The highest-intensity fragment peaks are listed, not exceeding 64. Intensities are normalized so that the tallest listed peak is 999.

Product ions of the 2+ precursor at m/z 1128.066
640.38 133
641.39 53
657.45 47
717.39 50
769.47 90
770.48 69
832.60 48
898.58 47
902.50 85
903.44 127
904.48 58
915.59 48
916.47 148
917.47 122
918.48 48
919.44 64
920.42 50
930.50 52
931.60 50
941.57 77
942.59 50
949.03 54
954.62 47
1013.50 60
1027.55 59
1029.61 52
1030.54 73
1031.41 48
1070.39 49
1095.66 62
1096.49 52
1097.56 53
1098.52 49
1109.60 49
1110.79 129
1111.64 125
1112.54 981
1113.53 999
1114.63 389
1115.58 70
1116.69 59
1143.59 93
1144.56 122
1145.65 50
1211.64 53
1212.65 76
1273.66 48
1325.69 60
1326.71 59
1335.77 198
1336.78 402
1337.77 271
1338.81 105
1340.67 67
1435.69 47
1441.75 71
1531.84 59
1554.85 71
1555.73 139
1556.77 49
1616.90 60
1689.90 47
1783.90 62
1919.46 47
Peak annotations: {"y5": 640.38, "y6 +E": 769.47, "y7 +F": 916.47, "y9 +PV": 1112.54, "y10 +V": 1211.64, "y11 +N": 1325.69, "y13 +ND": 1554.85, "b8": 930.50, "b10 +NV": 1143.59, "y7-H2O": 898.58, "y9-NH3": 1095.66, "b9-NH3": 1027.55, "a8": 902.50, "y5 13C": 641.39, "y9-NH3 13C": 1096.49, "y11 13C": 1326.71}
Best match: IFVIDINDNVPVFESTNYR
Assignment confidence: 90%
Share of listed intensity explained: 29%
Bond coverage: 7 of 18
Neutral mass: 2254.117 Da
Residues whose order the peaks leave open: I1-I6, N7-D8, P11-V12, S15-R19

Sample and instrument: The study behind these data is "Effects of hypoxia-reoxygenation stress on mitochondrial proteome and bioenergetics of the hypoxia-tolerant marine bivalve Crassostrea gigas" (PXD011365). The biological source of the sample is Magallana gigas. Sample conditions: material: gill mitochondria; extract: phosphoprotein-enriched mitochondrial proteins. The digest was prepared with trypsin. Fragments were measured at unit resolution, so match them within 0.5 m/z.